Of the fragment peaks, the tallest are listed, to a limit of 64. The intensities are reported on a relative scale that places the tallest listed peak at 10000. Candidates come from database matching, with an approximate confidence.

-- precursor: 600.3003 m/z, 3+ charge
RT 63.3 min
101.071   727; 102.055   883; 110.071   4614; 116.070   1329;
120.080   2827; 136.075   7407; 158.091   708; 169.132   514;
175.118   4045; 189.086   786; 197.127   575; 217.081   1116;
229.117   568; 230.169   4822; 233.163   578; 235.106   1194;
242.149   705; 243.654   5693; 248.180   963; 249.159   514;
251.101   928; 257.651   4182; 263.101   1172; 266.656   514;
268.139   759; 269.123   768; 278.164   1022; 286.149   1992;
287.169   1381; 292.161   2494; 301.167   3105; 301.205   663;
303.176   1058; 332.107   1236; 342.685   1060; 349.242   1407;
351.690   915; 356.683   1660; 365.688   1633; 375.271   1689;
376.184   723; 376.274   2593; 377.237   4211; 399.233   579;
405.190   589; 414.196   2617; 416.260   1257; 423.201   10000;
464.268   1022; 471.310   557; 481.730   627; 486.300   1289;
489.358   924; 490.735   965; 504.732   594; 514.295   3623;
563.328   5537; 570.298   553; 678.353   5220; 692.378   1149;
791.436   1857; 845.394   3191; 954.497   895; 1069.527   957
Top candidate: (tmt)-FHSEDYIDFLQR
Estimated confidence: 99%
Mods: a TMT 6/10/11-plex tag on the N-terminus
Theoretical neutral mass: 1797.8889 Da
Intensity explained: 76%
Bonds covered: 11 of 11
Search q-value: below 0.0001
Protein: Histone deacetylase 3 (Hdac3, O88895)
Species: Mus musculus
Neutral mass: 1797.879 Da
Residues the ladder does not order: none
Peak labels:
101.071   727 "imm Q"; 102.055   883 "imm E"; 110.071   4614 "imm H"; 116.070   1329 "none";
120.080   2827 "imm F"; 136.075   7407 "imm Y"; 158.091   708 "y1-NH3"; 169.132   514 "none";
175.118   4045 "y1"; 189.086   786 "SE-CO internal"; 197.127   575 "none"; 217.081   1116 "SE internal";
229.117   568 "ID internal"; 230.169   4822 "tag ion"; 233.163   578 "none"; 235.106   1194 "DF-CO internal";
242.149   705 "LQ internal"; 243.654   5693 "none"; 248.180   963 "none"; 249.159   514 "none";
251.101   928 "none"; 257.651   4182 "b2 2+"; 263.101   1172 "DF internal"; 266.656   514 "none";
268.139   759 "none"; 269.123   768 "none"; 278.164   1022 "none"; 286.149   1992 "y2-NH3";
287.169   1381 "none"; 292.161   2494 "b3-H2O 2+"; 301.167   3105 "b3 2+"; 301.205   663 "none";
303.176   1058 "y2"; 332.107   1236 "SED internal"; 342.685   1060 "none"; 349.242   1407 "a1";
351.690   915 "none"; 356.683   1660 "b4-H2O 2+"; 365.688   1633 "b4 2+"; 375.271   1689 "none";
376.184   723 "IDF internal"; 376.274   2593 "none"; 377.237   4211 "b1"; 399.233   579 "y3-NH3";
405.190   589 "none"; 414.196   2617 "b5-H2O 2+"; 416.260   1257 "y3"; 423.201   10000 "b5 2+";
464.268   1022 "none"; 471.310   557 "none"; 481.730   627 "none"; 486.300   1289 "a2";
489.358   924 "none"; 490.735   965 "none"; 504.732   594 "b6 2+"; 514.295   3623 "b2";
563.328   5537 "y4"; 570.298   553 "none"; 678.353   5220 "y5"; 692.378   1149 "none";
791.436   1857 "y6"; 845.394   3191 "b5"; 954.497   895 "y7"; 1069.527   957 "y8"

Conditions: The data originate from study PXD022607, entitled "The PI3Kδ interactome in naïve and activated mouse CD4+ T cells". Taxon: Mus musculus. Sample conditions: material: CD4+ T cell blasts; extract: streptavidin affinity purification; mixed: p110δ-AviTag vs control pull-down, unstimulated vs TCR-stimulated. Digestion enzyme: trypsin. Spectra were acquired by HCD fragmentation; the instrument was Q Exactive Plus.